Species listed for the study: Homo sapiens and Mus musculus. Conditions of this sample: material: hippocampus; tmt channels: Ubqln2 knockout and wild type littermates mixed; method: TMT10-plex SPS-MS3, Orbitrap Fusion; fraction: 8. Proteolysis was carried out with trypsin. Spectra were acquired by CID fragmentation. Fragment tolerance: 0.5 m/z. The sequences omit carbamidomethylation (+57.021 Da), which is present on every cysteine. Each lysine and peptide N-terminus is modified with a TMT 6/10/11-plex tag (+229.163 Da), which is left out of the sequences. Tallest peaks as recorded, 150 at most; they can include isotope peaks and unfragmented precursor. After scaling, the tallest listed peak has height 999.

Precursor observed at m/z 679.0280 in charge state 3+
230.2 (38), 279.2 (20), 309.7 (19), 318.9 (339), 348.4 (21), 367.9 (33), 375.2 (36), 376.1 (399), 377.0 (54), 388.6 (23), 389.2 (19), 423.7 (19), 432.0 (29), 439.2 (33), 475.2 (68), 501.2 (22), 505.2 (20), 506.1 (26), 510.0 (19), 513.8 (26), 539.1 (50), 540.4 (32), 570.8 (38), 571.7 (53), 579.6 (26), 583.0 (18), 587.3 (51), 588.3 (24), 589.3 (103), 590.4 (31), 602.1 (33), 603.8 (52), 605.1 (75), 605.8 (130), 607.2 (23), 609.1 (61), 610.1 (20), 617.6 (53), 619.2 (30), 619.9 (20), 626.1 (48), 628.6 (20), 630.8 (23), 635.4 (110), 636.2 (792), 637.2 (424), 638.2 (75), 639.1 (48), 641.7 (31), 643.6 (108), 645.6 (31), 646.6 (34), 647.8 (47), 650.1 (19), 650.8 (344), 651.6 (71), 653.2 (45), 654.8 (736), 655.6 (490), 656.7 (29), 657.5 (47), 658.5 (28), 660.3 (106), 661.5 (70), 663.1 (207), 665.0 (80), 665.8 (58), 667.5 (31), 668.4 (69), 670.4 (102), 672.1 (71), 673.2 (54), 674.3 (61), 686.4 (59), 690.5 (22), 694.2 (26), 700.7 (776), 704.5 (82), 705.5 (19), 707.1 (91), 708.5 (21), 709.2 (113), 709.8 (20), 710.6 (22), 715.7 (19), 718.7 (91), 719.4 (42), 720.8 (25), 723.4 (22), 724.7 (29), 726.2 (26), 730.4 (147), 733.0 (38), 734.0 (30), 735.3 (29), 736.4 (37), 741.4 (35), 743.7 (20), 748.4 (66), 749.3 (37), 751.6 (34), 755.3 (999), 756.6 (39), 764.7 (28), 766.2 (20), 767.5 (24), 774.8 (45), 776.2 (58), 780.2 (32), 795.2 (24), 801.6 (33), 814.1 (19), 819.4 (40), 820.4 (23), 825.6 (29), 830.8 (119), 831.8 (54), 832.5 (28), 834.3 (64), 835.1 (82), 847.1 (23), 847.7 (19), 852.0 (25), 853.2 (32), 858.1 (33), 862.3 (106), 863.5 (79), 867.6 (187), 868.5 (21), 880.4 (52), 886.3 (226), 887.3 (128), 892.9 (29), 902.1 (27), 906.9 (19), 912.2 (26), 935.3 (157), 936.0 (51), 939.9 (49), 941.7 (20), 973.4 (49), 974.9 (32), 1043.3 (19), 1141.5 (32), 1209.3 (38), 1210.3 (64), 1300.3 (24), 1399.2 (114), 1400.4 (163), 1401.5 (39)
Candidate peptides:
  YLEVQYDCVPYK - high
PTMs: only the fixed ones; Chemical formula: C89[13C]8H145N17[15N]2O26S; Mass error: +4.1 ppm; Intensity explained: 30%; Bonds covered: 6 of 11; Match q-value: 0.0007; Neutral mass: 2034.062 Da; Order not shown by the fragments: Y1-E3, V4-Q5, Y6-C8
Fragment assignments: 318.9: y(3)(2+), 376.1: y(1), 377.0: y(1) 13C, 539.1: y(2), 607.2: a(3), 635.4: b(3), 636.2: y(3), 637.2: y(3) 13C, 650.8: b(8)(2+), 700.7: y(9)(2+) or b(9)(2+), 830.8: b(11)(2+), 862.3: b(5), 1400.4: y(9), 1401.5: y(9) 13C